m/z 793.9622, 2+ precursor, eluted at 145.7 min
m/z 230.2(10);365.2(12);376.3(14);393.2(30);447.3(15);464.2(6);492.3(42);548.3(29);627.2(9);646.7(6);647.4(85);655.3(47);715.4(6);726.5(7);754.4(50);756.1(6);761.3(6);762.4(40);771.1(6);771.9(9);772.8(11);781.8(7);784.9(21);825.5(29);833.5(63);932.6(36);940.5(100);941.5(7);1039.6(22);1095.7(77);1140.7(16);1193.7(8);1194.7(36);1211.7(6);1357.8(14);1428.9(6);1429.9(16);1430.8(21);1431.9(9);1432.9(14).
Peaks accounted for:
* 376.3 = y1+
* 447.3 = y2+
* 548.3 = y3+
* 647.4 = y4+
* 762.4 = y5+
* 833.5 = y6+
* 932.6 = y7+
* 1095.7 = y8+
* 1194.7 = y9+
* 393.2 = b1+
* 492.3 = b2+
* 655.3 = b3+
* 754.4 = b4+
* 825.5 = b5+
* 940.5 = b6+
* 1039.6 = b7+
* 1140.7 = b8+
* 1211.7 = b9+
* 1193.7 = b9-H2O+
* 365.2 = a1+
* 464.2 = a2+
* 726.5 = a4+
* 784.9 = p-H2O++
* 941.5 = b6+ iso1
Hits:
1. [TMT6plex]-YVYVADVTAK[TMT6plex] [99%]
Elemental formula: C69[13C]8H121N13[15N]2O20 | Monoisotopic mass: 1585.9121 Da | Protein match: Serum paraoxonase/lactonase 3 (Pon3, Q68FP2) | Protein positions: 233-242 | Protein's organism: Rattus norvegicus | Observed mass: 1585.910 Da

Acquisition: In terms of species, the sample is from Rattus norvegicus. Recorded for this sample: strain: Han Wistar (RjHan:WI); time: 12 weeks on diet; diet: CDAA and CSAA animals mixed in one TMT plex. Digestion protease: trypsin. Instrument: Orbitrap Fusion Lumos (fragmentation by CID). Fragment tolerance: 0.5 m/z.